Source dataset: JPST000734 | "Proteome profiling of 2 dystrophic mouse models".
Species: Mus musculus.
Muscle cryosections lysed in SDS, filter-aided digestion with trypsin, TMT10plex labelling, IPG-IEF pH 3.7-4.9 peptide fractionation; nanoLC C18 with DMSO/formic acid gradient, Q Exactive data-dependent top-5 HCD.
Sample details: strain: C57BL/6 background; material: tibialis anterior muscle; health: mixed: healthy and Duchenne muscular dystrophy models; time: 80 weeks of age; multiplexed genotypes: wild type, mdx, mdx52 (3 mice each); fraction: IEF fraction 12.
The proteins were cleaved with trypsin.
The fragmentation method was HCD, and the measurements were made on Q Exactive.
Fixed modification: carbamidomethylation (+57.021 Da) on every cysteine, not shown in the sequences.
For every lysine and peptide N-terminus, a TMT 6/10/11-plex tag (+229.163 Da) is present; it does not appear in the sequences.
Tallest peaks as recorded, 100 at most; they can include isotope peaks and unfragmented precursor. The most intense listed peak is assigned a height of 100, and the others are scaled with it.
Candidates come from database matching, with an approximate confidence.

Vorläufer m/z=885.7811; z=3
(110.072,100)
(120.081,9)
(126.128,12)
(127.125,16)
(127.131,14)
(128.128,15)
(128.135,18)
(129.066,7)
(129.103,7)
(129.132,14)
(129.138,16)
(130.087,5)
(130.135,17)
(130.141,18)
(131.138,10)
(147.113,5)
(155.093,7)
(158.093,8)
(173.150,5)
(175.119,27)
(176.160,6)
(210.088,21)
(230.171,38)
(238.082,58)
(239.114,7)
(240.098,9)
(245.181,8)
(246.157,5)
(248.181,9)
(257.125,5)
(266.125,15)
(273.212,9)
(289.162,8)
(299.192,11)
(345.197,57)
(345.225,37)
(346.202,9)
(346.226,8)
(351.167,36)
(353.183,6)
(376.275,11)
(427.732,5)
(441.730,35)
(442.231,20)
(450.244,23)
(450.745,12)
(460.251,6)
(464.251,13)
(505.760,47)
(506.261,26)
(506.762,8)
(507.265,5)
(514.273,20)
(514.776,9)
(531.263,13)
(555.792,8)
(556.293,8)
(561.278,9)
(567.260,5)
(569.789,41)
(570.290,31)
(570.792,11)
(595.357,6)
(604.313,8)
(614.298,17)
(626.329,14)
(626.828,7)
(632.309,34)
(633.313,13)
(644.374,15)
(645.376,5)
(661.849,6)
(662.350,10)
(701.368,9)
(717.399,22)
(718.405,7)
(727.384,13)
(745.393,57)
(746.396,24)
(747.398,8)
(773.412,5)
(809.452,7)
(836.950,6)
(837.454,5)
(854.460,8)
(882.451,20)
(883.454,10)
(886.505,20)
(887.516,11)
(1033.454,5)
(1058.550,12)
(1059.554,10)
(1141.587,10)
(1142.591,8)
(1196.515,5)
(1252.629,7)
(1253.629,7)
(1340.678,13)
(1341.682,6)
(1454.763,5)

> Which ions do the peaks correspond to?
y1 175.119; y2 246.157; y3 345.225; y4 460.251; y6 644.374; y7 773.412; y10 1058.550; b1 345.197; b3 531.263; b4 632.309; b5 745.393; b6 882.451; b6 2+ 441.730; b7 2+ 505.760; b8 2+ 569.789; b9 2+ 626.329; b10 2+ 661.849; y1-NH3 158.093; y11-CH4SO 1141.587; y13-CH4SO 1340.678; b4-H2O 614.298; b5-H2O 727.384; b8-NH3 2+ 561.278; a4 604.313; a5 717.399; a6 854.460; int(QQ) 257.125; int(HQ) 266.125; int(IHQQ) 507.265; imm H 110.072; intact tag 230.171; reporter 126.128; reporter 127.125; reporter 127.131; reporter 128.128; reporter 128.135; reporter 129.132; reporter 129.138; reporter 130.135; reporter 130.141; reporter 131.138; b1 isotope 346.202; y3 isotope 346.226; b6 2+ isotope 442.231; b7 2+ isotope 506.261; b7 2+ 2nd isotope 506.762; b8 2+ isotope 570.290; b8 2+ 2nd isotope 570.792; b9 2+ isotope 626.828; b4 isotope 633.313; y6 isotope 645.376; a5 isotope 718.405; b5 isotope 746.396; b5 2nd isotope 747.398; b6 isotope 883.454; y10 isotope 1059.554; y11-CH4SO isotope 1142.591; y13-CH4SO isotope 1341.682

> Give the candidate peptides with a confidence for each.
1) DGETIHQQLAQM[+15.9949]GDLEAIDVAR (99%)

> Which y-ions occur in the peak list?
y1, y2, y3, y4, y6, y7 and y10.